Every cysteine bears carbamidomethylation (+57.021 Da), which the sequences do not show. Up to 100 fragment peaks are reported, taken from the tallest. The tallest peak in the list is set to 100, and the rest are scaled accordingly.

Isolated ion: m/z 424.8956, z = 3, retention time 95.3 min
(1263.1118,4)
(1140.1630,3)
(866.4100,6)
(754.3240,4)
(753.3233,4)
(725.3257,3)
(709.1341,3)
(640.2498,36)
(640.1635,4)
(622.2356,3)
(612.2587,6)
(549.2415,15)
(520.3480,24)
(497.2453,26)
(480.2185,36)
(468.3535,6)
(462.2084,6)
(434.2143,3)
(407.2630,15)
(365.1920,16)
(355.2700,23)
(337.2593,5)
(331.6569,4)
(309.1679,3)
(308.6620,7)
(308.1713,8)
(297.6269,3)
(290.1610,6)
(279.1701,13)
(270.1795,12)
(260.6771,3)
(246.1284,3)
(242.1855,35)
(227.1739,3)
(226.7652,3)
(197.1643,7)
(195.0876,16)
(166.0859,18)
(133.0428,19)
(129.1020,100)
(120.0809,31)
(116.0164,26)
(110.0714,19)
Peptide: HGLGDCIIKIF
ID confidence: firm
Theoretical neutral mass: 1271.6696 Da
Matched intensity: 59%
Cleavages seen: 9 of 10
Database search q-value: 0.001
From protein: ADP/ATP translocase 1 (SLC25A4, P12235)
Order not shown by the fragments: H1-G2
Fragment ions:
y1 166.0859
y2 279.1701
y3 407.2630
y4 520.3480
y4++ 260.6771
b2 195.0876
b3 308.1713
b4 365.1920
b5 480.2185
b6 640.2498
b8 866.4100
b3-H2O 290.1610
b5-H2O 462.2084
b6-H2O 622.2356
a6 612.2587
internal II 227.1739
internal IK 242.1855
internal IIK 355.2700
internal IIKI 468.3535
H immonium 110.0714
F immonium 120.0809
C(cam) immonium 133.0428

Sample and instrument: The origin of the sample is Homo sapiens. Sample details: material: prefrontal cortex, sarkosyl-insoluble filament extract; clinical group: FTLD-TDP type C; extract: sarkosyl-insoluble, chymotrypsin digest; fraction: 5. The protein sample was treated with chymotrypsin for digestion. The instrument was Q Exactive Plus, and the fragmentation method was HCD.